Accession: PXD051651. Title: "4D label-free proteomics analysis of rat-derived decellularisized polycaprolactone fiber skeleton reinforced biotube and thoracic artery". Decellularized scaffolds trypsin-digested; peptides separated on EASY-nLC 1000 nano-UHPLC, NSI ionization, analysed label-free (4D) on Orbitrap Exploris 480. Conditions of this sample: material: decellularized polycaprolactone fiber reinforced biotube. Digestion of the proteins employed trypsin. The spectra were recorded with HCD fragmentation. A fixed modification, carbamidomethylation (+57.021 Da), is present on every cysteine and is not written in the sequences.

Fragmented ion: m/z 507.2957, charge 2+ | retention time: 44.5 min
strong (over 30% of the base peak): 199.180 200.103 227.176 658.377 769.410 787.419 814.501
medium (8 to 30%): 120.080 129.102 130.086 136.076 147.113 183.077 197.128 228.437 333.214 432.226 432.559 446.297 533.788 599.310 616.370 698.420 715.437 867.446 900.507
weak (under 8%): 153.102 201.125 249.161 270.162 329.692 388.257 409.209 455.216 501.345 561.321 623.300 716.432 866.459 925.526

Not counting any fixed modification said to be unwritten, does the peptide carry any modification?
No.

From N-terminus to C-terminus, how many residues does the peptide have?
9 residues long.

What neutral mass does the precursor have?
Subtract 1.00728 from the m/z and multiply the result by 2: 1012.577 Da.

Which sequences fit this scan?
IIEPDLSVK
Confidence: high
Competing matches: none in contention

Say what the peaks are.
* 199.180 = a2
* 787.419 = y7
* 658.377 = y6
* 769.410 = y7-H2O
* 227.176 = b2
* 900.507 = y8
* 147.113 = y1
* 333.214 = y3
* 129.102 = y1-H2O
* 446.297 = y4
* 130.086 = y1-NH3
* 561.321 = y5
* 455.216 = int IEPD
* 329.692 = y6^2
* 201.125 = int LS

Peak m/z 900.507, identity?
At m/z 900.507: y8, corresponding to the last 8 residues (IEPDLSVK), charge 1+.